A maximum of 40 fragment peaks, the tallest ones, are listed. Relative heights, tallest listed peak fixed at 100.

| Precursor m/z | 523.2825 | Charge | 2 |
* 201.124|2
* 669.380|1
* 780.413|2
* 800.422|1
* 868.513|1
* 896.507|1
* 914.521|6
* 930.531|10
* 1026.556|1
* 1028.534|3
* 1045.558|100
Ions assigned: a2 at 201.124, b5 at 669.380, b6-NH3 at 780.413, y6-NH3 at 800.422, a7 at 868.513, b7 at 896.507, y7 at 930.531, prec at 1045.558
Top hit: DIQRRQVM
Probability: 90%
Modifications: none | Explained intensity: 92% | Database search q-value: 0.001 | From protein: Ena/VASP-like protein (EVL, Q9UI08) | Residues: 135-142 | Species: Homo sapiens | Observed mass: 1044.550 Da

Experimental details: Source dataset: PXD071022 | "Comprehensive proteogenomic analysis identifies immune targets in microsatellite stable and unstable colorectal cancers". Source species: Homo sapiens. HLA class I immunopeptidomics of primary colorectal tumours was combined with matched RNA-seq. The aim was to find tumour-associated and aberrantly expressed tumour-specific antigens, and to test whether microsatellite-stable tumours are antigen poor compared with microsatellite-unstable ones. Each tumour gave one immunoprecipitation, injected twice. Conditions of this sample: material: primary tumor tissue (colon); clinical group: colorectal signet ring cell carcinoma; extract: HLA class I peptides (W6/32 immunoprecipitation). The analysis was done without digesting the sample with a protease. Note that the instrument was Orbitrap Ascend.